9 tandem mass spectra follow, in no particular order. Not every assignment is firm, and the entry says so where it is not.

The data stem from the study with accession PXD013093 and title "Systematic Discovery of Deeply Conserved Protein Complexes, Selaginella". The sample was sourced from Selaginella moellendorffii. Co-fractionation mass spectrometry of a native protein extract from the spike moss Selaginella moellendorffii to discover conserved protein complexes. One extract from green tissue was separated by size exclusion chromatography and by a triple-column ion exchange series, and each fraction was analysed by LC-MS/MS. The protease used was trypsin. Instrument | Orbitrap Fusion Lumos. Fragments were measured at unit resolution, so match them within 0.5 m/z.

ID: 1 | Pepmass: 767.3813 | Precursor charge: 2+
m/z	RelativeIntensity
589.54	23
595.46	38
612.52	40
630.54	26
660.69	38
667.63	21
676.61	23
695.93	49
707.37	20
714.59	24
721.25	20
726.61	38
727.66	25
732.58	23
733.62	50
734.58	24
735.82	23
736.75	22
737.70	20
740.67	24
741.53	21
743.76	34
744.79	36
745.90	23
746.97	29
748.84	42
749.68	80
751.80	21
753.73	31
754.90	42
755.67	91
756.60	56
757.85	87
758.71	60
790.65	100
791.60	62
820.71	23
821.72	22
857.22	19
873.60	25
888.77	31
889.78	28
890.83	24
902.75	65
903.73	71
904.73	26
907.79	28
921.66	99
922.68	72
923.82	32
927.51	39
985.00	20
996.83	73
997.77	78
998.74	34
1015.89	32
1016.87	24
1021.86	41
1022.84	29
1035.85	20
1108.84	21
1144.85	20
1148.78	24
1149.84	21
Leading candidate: AAIENLMGGSWLDR isolated at M+1
Reliability: 99%
Other candidates: none found
Modified residues: none
Molecular formula: C66H105N19O21S
Share of listed intensity explained: 26%
Source protein: Glycosyltransferase (SELMODRAFT_83765, D8R285)
Identified fragments: 589.54: y4, 612.52: b6, 676.61: y5, 733.62: y6, 734.58: y6 isotope, 757.85: precursor-H2O^2, 790.65: y7, 791.60: y7 isotope, 921.66: y8, 922.68: y8 isotope, 1148.78: y10, 1149.84: y10 isotope

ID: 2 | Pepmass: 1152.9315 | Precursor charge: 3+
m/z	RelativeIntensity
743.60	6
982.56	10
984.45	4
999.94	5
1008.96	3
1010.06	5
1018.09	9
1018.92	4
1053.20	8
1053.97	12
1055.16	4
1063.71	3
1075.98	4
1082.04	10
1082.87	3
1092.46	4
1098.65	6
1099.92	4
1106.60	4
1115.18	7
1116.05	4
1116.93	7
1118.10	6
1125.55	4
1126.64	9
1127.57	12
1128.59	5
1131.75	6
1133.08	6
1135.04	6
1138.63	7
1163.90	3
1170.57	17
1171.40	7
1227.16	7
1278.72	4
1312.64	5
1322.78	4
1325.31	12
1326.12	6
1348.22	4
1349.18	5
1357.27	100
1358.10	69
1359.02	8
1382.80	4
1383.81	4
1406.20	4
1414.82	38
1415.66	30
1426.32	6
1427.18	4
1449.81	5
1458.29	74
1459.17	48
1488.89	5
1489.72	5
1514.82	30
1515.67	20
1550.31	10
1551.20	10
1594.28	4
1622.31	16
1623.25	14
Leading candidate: LVGSALSDPYLSFAAGM[Oxidation]NGLAGPLHGLAN[Deamidated]QEVLR isolated at M+1
Reliability: 20%
Other candidates: LVGSALSDPYLSFAAGM[Oxidation]N[Deamidated]GLAGPLHGLANQEVLR isolated at M+1 (15%); LVGSALSDPYLSFAAGM[Oxidation]NGLAGPLHGLANQ[Deamidated]EVLR isolated at M+1 (10%)
Identified fragments (best match): 982.56: y19^2 or y9-H2O, 1018.09: y20^2, 1053.97: y21^2, 1082.04: y32^3, 1098.65: b11-H2O, 1127.57: y22^2, 1170.57: y23^2, 1227.16: y24^2, 1357.27: y26^2, 1414.82: y27^2, 1458.29: y28^2, 1514.82: y29^2, 1550.31: y30^2, 1622.31: y32^2

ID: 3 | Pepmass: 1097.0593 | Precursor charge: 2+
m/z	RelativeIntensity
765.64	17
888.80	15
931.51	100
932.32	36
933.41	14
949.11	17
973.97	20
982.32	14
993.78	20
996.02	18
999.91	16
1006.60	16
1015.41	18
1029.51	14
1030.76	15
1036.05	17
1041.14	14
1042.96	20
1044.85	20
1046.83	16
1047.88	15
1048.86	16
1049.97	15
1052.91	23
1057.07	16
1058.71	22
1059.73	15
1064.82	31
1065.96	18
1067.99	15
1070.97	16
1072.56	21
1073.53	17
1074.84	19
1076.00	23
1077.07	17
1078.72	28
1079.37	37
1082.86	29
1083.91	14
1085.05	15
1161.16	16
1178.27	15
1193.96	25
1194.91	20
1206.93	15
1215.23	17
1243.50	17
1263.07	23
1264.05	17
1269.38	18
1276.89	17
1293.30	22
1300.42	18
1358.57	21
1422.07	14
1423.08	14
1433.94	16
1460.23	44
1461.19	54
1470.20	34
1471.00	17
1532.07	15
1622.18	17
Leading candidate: not identified

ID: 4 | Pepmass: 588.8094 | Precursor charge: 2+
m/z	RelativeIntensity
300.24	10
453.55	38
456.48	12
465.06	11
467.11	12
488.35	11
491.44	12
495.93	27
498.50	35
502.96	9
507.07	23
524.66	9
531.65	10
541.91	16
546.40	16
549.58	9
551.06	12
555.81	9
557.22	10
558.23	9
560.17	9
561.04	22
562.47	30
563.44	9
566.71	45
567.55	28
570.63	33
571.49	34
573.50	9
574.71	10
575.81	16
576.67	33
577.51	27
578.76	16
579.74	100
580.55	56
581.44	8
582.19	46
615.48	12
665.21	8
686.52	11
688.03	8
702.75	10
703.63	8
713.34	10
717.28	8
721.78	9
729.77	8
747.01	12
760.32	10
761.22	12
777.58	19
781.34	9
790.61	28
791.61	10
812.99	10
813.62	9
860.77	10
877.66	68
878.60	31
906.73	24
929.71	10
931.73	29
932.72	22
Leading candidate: DALSN[Deamidated]LAAATTK
Reliability: 95%
Other candidates: none found
Modified residues: deamidation on N5
Molecular formula: C49H85N13O20
Mass error: +0.7 ppm
Share of listed intensity explained: 27%
Source protein: Uncharacterized protein (SELMODRAFT_144283, D8R6Y9)
Identified fragments: 300.24: b3, 491.44: y5, 531.65: y11^2, 562.47: y6, 563.44: y6 isotope, 579.74: precursor-H2O^2, 615.48: b6, 686.52: b7, 790.61: y8, 791.61: y8 isotope, 877.66: y9, 878.60: y9 isotope, 929.71: b10

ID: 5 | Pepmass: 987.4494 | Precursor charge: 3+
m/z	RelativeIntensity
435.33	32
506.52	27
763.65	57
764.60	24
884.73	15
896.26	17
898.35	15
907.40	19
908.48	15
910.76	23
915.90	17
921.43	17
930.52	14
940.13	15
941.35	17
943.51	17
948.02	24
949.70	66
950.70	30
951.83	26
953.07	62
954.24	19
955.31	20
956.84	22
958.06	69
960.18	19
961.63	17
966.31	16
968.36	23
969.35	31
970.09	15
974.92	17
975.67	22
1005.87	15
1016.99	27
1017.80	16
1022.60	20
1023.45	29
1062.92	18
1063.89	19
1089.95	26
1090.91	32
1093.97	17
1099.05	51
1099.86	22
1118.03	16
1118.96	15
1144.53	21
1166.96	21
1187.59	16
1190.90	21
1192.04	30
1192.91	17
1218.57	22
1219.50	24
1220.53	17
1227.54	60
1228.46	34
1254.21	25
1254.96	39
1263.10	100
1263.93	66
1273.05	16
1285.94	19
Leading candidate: DKPAM[Oxidation]WTEN[Deamidated]WSGWYQLWGEAAPYR isolated at M+1
Reliability: 50%
Other candidates: DKPAM[Oxidation]WTENWSGWYQ[Deamidated]LWGEAAPYR isolated at M+1 (10%)
Identified fragments (best match): 435.33: y3, 506.52: y4, 763.65: y7, 764.60: y7 isotope, 949.70: y8, 950.70: y8 isotope, 975.67: b8, 1062.92: y9, 1099.05: b17^2, 1190.90: y10, 1227.54: b20^2, 1263.10: b21^2

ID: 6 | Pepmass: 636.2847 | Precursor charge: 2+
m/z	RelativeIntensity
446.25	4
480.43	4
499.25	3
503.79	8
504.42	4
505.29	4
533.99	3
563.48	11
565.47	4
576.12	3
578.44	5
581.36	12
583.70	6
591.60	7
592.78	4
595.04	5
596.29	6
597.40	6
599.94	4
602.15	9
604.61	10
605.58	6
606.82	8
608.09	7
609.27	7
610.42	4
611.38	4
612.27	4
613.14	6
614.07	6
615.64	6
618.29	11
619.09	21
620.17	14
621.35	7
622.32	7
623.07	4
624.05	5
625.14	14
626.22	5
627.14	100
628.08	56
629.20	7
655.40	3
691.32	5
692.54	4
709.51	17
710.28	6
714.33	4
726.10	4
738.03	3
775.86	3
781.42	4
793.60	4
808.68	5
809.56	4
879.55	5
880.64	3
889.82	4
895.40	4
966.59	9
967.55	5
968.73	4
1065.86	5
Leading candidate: SW[Dioxidation]SAVQTAM[Oxidation]DK
Reliability: 90%
Other candidates: none found
Modified residues: dioxidation on W2 and oxidation on M9
Molecular formula: C52H82N14O21S
Mass error: +3.8 ppm
Share of listed intensity explained: 32%
Source protein: Methyltransferase domain-containing protein (SELMODRAFT_86924, D8R816)
Identified fragments: 446.25: b4-H2O, 480.43: y4, 563.48: b5, 581.36: y5, 627.14: precursor-H2O^2, 709.51: y6, 879.55: y8, 880.64: y8 isotope, 966.59: y9, 967.55: y9 isotope

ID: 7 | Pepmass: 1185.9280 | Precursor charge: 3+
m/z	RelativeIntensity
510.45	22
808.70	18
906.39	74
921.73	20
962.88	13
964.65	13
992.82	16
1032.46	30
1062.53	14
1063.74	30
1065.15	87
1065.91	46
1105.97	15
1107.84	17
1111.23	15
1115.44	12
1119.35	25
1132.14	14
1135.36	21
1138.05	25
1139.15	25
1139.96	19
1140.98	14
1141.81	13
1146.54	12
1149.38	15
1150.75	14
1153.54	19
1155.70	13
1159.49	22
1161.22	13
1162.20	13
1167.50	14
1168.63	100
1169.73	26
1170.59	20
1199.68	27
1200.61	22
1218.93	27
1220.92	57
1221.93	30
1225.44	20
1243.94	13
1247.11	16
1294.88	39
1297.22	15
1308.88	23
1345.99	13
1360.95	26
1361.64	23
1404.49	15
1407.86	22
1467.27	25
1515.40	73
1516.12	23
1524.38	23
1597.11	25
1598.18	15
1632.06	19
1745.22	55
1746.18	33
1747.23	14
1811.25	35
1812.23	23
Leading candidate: LEQGVPEGPAEIPGGEAIPLEYN[Deamidated]MAALNAISFEK
Reliability: 65%
Other candidates: none found
Identified fragments: 510.45: y4, 808.70: y7, 921.73: y8, 992.82: y9, 1107.84: b11, 1115.44: b22-H2O^2, 1168.63: y22^2, 1220.92: b12, 1221.93: b12 isotope, 1225.44: y23^2, 1515.40: y29^2, 1632.06: b17, 1745.22: b18, 1746.18: b18 isotope

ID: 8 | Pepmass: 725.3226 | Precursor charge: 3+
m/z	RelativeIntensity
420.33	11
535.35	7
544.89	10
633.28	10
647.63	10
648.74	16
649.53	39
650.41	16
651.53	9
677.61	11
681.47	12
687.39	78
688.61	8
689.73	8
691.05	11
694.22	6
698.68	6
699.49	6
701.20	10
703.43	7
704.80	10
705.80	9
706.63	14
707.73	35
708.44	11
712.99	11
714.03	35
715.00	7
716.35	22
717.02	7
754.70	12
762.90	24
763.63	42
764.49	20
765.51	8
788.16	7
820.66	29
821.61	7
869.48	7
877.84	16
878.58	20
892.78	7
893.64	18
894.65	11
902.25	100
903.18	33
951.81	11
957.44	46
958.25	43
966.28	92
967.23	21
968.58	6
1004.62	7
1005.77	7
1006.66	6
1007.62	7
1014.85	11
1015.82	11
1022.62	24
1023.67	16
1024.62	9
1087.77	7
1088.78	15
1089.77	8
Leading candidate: DKQYDLNFKEEN[Deamidated]NDGSEK
Reliability: 65%
Other candidates: DKQYDLNFKEENN[Deamidated]DGSEK (20%); DKQYDLN[Deamidated]FKEENNDGSEK (10%)
These differ only in where the modification sits.
Identified fragments (best match): 420.33: y4, 649.53: y6, 687.39: y17^3, 763.63: b6 or b12^2, 820.66: y14^2 or b13^2, 893.64: y8, 894.65: y8 isotope, 902.25: y15^2, 966.28: y16^2, 1004.62: y9-H2O, 1007.62: b8-NH3, 1014.85: b17^2, 1022.62: y9, 1023.67: y9 isotope

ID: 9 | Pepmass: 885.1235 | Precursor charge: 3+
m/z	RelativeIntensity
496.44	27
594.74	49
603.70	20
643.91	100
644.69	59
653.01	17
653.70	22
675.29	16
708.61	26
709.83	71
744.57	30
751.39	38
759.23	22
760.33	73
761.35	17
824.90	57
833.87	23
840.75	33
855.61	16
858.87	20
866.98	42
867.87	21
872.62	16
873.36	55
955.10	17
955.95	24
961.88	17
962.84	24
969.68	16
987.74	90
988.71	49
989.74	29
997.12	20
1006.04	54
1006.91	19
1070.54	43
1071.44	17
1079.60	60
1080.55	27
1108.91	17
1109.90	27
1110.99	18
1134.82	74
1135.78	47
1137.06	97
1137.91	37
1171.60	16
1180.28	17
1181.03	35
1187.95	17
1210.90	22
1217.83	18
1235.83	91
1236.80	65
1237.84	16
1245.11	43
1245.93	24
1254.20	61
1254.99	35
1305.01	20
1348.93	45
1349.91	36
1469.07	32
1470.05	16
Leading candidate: ALSHSVLPALESVITFDQTFDSFK isolated at M+1
Reliability: 45%
Other candidates: ALSHSVLPALESVITFDQ[Deamidated]TFDSFK (25%)
Either deamidation, or the instrument picked a heavier isotope.
Identified fragments (best match): 496.44: y4 or b5, 603.70: b12^2, 653.01: b13^2, 675.29: y11^2, 708.61: b7, 709.83: b14^2, 744.57: y6, 759.23: y13-H2O^2, 760.33: b15^2, 833.87: b16^2, 855.61: y7-NH3 or y23-H2O^3, 858.87: b9-H2O, 872.62: y7, 955.10: b18^2, 961.88: a10, 969.68: y8-H2O, 987.74: y8, 988.71: y8 isotope, 1134.82: y9, 1135.78: y9 isotope, 1137.06: b21^2, 1180.28: b22^2, 1187.95: b12-H2O, 1217.83: y10-H2O, 1235.83: y10, 1236.80: y10 isotope, 1305.01: b13, 1348.93: y11, 1349.91: y11 isotope